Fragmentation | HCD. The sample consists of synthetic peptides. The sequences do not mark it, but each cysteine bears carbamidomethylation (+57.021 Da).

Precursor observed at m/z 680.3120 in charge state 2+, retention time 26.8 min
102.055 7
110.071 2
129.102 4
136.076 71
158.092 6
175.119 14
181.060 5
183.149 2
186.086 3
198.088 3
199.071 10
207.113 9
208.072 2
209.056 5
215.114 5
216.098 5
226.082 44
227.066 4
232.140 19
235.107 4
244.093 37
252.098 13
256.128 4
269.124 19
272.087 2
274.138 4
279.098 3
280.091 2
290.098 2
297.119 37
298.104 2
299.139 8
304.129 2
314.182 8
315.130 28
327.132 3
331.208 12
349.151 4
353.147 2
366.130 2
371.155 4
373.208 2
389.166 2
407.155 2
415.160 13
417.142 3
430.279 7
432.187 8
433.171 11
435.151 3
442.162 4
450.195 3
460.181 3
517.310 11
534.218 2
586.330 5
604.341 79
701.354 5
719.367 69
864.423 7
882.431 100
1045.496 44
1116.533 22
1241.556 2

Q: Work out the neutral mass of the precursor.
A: Subtract 1.00728 from the m/z and multiply the result by 2: 1358.609 Da.

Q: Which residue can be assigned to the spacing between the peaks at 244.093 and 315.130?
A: The step is 71.037; alanine (A) has residue mass 71.037 and matches it.

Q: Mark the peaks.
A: a1+ = 102.06 | Y immonium = 136.08 | y1-NH3+ = 158.09 | y1+ = 175.12 | int NA = 186.09 | int AY-CO = 207.11 | y2-NH3+ = 215.11 | a2+ = 216.10 | b2-H2O+ = 226.08 | b2-NH3+ = 227.07 | y2+ = 232.14 | int AY = 235.11 | b2+ = 244.09 | int SSV-H2O = 256.13 | int DSS-H2O = 272.09 | int SSV = 274.14 | int YD = 279.10 | int DSS = 290.10 | b3-H2O+ = 297.12 | b3-NH3+ = 298.10 | int YY-CO = 299.14 | y3-NH3+ = 314.18 | b3+ = 315.13 | int YY = 327.13 | y3+ = 331.21 | int NAY = 349.15 | int YDS = 366.13 | int SSVV = 373.21 | int DSSV = 389.17 | y4+ = 430.28 | int YYD = 442.16 | b4-H2O+ = 460.18 | y5+ = 517.31 | y6-H2O+ = 586.33 | y6+ = 604.34 | y7-H2O+ = 701.35 | y7+ = 719.37 | y8-H2O+ = 864.42 | y8+ = 882.43 | y9+ = 1045.50 | y10+ = 1116.53

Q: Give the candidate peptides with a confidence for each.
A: ENAYYDSSVVGR - 99%